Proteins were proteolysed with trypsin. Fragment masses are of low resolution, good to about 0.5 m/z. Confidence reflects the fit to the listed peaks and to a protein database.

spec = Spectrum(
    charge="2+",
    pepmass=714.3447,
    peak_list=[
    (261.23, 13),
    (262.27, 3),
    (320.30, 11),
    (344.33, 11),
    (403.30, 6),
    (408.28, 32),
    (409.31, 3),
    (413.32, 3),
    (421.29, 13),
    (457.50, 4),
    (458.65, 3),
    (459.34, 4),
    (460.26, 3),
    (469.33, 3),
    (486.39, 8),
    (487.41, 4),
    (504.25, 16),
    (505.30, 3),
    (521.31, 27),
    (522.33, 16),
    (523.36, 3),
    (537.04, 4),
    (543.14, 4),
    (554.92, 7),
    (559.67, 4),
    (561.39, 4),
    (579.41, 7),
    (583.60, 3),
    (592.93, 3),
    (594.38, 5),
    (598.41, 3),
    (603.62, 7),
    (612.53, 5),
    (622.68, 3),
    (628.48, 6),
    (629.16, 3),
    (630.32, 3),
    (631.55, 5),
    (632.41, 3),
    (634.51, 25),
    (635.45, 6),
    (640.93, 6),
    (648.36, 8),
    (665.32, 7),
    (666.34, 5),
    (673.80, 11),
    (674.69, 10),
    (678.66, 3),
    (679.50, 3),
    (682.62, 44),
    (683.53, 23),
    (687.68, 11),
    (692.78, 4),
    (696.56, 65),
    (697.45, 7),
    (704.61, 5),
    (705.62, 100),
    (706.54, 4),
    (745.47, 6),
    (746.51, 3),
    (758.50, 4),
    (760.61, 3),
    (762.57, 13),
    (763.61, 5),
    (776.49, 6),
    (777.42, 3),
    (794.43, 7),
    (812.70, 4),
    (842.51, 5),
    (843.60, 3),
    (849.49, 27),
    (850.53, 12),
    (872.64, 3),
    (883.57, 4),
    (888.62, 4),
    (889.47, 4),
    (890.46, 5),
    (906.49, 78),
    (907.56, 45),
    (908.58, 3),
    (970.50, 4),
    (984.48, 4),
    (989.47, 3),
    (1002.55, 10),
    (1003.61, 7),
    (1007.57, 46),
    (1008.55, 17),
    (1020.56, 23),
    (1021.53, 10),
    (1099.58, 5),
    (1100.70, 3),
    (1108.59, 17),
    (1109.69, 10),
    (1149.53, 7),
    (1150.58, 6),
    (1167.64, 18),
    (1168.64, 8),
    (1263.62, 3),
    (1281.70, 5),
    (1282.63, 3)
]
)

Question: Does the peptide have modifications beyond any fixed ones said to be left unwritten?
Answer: Yes, the peptide has oxidation on M11.

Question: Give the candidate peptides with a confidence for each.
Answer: FGDTTGSQLIM(ox)GGK
Reliability: 99%

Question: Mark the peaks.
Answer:
- y3+, 261.23
- y4+, 408.28
- y5+, 521.31
- y6+, 634.51
- y7+, 762.57
- y8+, 849.49
- y9+, 906.49
- y10+, 1007.57
- y11+, 1108.59
- b3+, 320.30
- b4+, 421.29
- b5+, 522.33
- b6+, 579.41
- b8+, 794.43
- b10+, 1020.56
- b11+, 1167.64
- b13+, 1281.70
- y7-NH3+, 745.47
- y9-H2O+, 888.62
- b4-H2O+, 403.30
- b5-H2O+, 504.25
- b6-H2O+, 561.39
- b7-H2O+, 648.36
- b8-H2O+, 776.49
- b9-NH3+, 890.46
- b10-H2O+, 1002.55
- b11-H2O+, 1149.53
- parent-H2O++, 705.62
- y4+ isotope, 409.31
- b5+ isotope, 523.36
- y6+ isotope, 635.45
- y7-NH3+ isotope, 746.51
- y7+ isotope, 763.61
- y8+ isotope, 850.53
- y10+ isotope, 1008.55
- b10+ isotope, 1021.53
- y11+ isotope, 1109.69
- b11+ isotope, 1168.64
- b13+ isotope, 1282.63

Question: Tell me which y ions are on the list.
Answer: y3, y4, y5, y6, y7, y8, y9, y10 and y11.

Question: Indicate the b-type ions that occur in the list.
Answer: b3, b4, b5, b6, b8, b10, b11 and b13.

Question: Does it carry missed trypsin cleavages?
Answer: None present.